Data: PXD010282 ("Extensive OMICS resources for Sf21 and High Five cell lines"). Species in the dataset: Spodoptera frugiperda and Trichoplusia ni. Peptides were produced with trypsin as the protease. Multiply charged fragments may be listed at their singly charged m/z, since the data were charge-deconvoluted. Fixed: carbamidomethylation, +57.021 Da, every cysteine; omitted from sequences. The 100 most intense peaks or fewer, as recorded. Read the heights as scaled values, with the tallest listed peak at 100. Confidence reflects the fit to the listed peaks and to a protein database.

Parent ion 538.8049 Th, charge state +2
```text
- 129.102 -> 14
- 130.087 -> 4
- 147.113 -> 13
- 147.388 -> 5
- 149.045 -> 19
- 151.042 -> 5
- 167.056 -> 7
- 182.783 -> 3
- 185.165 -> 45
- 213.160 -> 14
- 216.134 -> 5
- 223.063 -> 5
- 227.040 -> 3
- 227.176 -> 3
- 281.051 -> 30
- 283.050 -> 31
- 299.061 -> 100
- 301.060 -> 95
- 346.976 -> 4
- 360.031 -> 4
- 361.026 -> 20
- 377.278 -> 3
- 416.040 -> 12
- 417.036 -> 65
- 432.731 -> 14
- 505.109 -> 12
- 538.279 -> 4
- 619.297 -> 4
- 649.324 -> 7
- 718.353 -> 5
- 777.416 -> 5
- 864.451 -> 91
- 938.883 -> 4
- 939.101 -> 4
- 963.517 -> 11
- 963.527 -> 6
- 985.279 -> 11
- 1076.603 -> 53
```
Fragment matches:
147.11: y1+ +K
649.32: y5+
777.42: y6+ +K
864.45: y7+ +S
432.73: y7++
963.52: y8+ +V
213.16: b2+ +LV
129.10: y1-H2O+
130.09: y1-NH3+
185.17: a2+
1076.60: parent+
Match: LVSKEELMK 60% / LVSKEEIMK 40%
These differ only by I and L, which have the same mass.
Observed mass: 1075.595 Da